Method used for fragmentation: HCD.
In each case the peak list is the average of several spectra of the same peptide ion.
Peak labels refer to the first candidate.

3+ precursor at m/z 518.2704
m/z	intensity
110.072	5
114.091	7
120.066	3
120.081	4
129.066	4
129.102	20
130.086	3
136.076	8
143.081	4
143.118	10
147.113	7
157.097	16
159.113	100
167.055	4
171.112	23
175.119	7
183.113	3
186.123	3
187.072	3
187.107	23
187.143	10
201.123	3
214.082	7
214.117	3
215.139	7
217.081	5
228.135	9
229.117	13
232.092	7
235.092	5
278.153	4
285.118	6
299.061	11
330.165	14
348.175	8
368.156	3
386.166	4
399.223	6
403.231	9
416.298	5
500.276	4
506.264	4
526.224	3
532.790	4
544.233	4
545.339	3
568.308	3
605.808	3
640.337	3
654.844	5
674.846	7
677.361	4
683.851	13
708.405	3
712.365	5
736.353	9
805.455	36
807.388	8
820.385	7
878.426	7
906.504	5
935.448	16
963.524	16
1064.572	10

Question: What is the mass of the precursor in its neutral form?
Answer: (m/z − 1.00728) × 3 = 1551.789 Da.

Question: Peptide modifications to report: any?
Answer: Nope.

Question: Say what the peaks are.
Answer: y1-18 = 129.102, y1-17 = 130.086, immonium Y = 136.076, y1 = 147.113, a2 = 159.113, b2 = 187.107, internal-SGS-18 = 214.082, internal-SGS = 232.092, y6^2 = 403.231, y3 = 416.298, y9^2 = 532.790, y4 = 545.339, y10^2 = 568.308, y12^2 = 640.337, y13-18^2 = 674.846, y13^2 = 683.851, y5 = 708.405, y6 = 805.455, y7 = 906.504, y8 = 963.524, y9 = 1064.572

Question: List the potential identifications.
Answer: SVSGSATGTPYELRK, 99%

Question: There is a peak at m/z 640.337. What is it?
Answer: The peak at m/z 640.337 is assigned to y12^2, which represents the last 12 residues (GSATGTPYELRK), charge 2+.

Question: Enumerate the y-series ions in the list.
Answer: y1, y3, y4, y5, y6, y7, y8, y9, y10, y12 and y13.

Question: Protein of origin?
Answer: Aldehyde reductase Ahr (ahr, P27250), residues 281 to 295.